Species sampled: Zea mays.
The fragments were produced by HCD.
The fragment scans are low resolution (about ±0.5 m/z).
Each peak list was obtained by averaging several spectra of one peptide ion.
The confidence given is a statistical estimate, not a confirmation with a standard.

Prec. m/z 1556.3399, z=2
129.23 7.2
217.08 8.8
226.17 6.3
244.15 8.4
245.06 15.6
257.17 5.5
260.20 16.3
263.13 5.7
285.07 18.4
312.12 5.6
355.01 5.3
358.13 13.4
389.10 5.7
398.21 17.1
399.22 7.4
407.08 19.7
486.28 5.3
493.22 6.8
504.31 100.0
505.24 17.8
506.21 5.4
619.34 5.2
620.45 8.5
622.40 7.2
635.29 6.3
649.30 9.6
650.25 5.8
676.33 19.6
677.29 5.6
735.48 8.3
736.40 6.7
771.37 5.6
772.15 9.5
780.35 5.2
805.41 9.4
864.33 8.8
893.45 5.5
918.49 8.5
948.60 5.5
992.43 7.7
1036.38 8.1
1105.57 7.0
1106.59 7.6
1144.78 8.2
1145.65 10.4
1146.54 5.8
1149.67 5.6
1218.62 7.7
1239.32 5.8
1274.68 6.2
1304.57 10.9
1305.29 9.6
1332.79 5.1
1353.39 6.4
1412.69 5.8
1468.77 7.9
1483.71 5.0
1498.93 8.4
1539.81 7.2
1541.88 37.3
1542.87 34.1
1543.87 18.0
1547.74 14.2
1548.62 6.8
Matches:
1) DKYVETQQLLLQIAGHKDILEGDPFLK: 99%
Mods: none | Elemental formula: C142H227N35O43 | Share of listed intensity explained: 45% | Bond coverage: 17 of 26 | Protein match: Phosphoenolpyruvate carboxylase 1 (PEP1, P04711) | Organism: Zea mays | Order taken from the database: Y3-V4, T6-Q7, L11-I13, G15-H16, K17-I19, P24-F25, L26-K27
Matched peaks: 129.23 = y1-18; 226.17 = b2-18; 244.15 = b2; 260.20 = y2; 389.10 = b3-18; 407.08 = b3 or y3; 486.28 = y4-18; 504.31 = y4; 505.24 = y4 13C; 506.21 = b4; 619.34 = y5; 635.29 = b5; 676.33 = y6; 677.29 = y6 13C; 805.41 = y7; 864.33 = b7; 918.49 = y8; 992.43 = b8; 1105.57 = b9; 1218.62 = b10; 1239.32 = y22^2; 1274.68 = y11; 1468.77 = y13; 1498.93 = y26^2; 1539.81 = y14